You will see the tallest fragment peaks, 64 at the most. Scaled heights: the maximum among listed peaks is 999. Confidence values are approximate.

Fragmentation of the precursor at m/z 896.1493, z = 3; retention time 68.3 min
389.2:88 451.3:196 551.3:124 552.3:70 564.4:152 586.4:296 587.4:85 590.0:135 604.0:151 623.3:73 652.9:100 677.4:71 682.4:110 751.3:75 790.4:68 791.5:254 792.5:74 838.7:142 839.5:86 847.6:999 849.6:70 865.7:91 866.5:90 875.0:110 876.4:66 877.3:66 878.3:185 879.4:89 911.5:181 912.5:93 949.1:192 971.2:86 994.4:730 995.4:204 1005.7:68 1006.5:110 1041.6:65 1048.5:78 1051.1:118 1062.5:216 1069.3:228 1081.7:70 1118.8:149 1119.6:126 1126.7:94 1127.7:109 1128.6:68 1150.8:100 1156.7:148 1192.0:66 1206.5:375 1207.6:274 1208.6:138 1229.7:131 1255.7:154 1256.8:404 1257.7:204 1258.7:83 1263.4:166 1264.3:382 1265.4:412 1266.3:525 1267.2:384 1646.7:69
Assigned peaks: y5 = 682.4; y7 +LA = 866.5; y10 +PQD = 1206.5; y10^2+ = 604.0; y19^2+ = 1051.1; b3 +[TMTpro]-APL = 586.4; b6 +PPM = 911.5; b20^2+ = 1192.0; b21^2+ +E = 1256.8; b18-18^2+ or b8-17 = 1062.5; b3 iso1 = 587.4; b6 iso1 = 912.5; y10 iso1 = 1207.6
Suggested sequence: [TMTpro]-APLPPMPASQSVPQDLAHIQER
Certainty: medium

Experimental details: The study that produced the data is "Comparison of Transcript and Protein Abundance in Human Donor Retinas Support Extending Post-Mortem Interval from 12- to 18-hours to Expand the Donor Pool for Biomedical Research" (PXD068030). Sampled organism(s): Homo sapiens. Experimental condition: material: retina (macular punch inferior to fovea); mixed in multiplex: post-mortem interval 12 h and 18 h, 7 donors; fraction: high pH fraction 25% acetonitrile. Digest: trypsin. The instrument was Orbitrap Eclipse, and the fragmentation method was CID. Fragment masses are of low resolution, good to about 0.5 m/z.